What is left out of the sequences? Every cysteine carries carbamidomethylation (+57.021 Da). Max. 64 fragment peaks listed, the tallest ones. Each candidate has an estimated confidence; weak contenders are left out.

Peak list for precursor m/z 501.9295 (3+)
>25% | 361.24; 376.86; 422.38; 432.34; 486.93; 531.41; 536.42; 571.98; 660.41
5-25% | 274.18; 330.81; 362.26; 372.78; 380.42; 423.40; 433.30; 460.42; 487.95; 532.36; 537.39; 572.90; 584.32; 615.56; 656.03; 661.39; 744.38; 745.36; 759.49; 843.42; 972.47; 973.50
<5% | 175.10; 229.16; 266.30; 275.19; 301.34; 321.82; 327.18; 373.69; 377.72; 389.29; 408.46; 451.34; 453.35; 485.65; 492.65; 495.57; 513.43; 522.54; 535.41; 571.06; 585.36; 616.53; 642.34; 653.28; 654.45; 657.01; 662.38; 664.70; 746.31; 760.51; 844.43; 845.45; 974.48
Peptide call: EAFEALAQLVAEGR
Confidence: 80%
Alternatives: none of these - 20%
Annotated peaks: y1 175.10; y3 361.24; y4 432.34; y5 531.41; y5 2+ 266.30; y8 843.42; y8 2+ 422.38; y3 13C 362.26; y4 13C 433.30; y5 13C 532.36; y8 13C 844.43

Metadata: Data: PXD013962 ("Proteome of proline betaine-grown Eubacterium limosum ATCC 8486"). Sample species: Eubacterium limosum. The sample: strain: ATCC 8486; material: cells; medium: defined medium with 50 mM proline betaine; treatment: growth substrate proline betaine. Proteins were subjected to digestion with trypsin. Run on Orbitrap Fusion. Low-resolution MS/MS; allow 0.5 m/z on fragment masses.